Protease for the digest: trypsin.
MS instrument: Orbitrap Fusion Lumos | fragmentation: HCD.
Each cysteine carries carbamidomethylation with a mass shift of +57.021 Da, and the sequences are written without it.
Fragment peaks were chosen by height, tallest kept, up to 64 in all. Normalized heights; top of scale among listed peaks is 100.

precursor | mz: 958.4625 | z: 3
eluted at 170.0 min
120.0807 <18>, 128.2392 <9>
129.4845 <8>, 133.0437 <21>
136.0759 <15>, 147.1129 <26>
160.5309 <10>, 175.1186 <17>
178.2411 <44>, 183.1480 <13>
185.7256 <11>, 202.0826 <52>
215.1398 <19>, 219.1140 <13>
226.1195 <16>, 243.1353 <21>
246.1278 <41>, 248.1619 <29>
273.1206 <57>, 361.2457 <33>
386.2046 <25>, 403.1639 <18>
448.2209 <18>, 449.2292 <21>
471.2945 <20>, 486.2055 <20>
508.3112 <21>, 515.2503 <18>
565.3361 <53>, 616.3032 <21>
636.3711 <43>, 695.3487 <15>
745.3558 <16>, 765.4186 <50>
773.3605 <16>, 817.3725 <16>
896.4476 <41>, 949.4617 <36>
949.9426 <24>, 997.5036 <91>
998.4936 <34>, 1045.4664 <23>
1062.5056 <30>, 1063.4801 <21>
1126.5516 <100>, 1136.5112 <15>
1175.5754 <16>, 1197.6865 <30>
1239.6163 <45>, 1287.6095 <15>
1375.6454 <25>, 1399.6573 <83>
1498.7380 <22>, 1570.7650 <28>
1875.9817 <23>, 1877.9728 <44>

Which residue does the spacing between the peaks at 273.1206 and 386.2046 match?
The gap amounts to 113.0840; the matching residue is leucine or isoleucine (L/I) at residue mass 113.0841.

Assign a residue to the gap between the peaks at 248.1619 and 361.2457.
Observed difference: 113.0838. Matching residue: leucine or isoleucine (L/I). Residue mass: 113.0841.

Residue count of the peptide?
Its length is 26 residues.

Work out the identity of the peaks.
147.11 = y1 +K | 248.16 = y2 +T | 361.25 = y3 +L | 508.31 = y4 +F | 565.34 = y5 +G | 636.37 = y6 +A | 765.42 = y7 +E | 896.45 = y8 +M | 997.50 = y9 +T | 1126.55 = y10 +E | 1239.62 = y11 +I | 1399.66 = y12 +C | 1498.74 = y13 +V | 202.08 = b2 +NS | 273.12 = b3 +A | 386.20 = b4 +L | 515.25 = b5 +E | 616.30 = b6 +T | 1062.51 = b10 | 1175.58 = b11 +L | 1375.65 = b13 +EA | 745.36 = b7-H2O | 817.37 = b8-NH3 | 1045.47 = b10-NH3 | 1287.61 = b12-NH3 | 215.14 = int(LT) | 219.11 = int(FA) | 243.14 = int(LE) | 403.16 = int(CIE) | 120.08 = immonium F | 133.04 = immonium C(cam)

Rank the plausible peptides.
NSALETFANNLEAVCIETMEAGFLTK
Match probability: 0.99

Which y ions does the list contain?
y1, y2, y3, y4, y5, y6, y7, y8, y9, y10, y11, y12 and y13.

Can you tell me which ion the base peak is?
The peak at m/z 1126.5516 is the ion y10, which here means the last 10 residues (ETMEAGFLTK), charge 1+.

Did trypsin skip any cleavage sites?
Zero missed sites.

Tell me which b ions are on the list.
b2, b3, b4, b5, b6, b10, b11 and b13.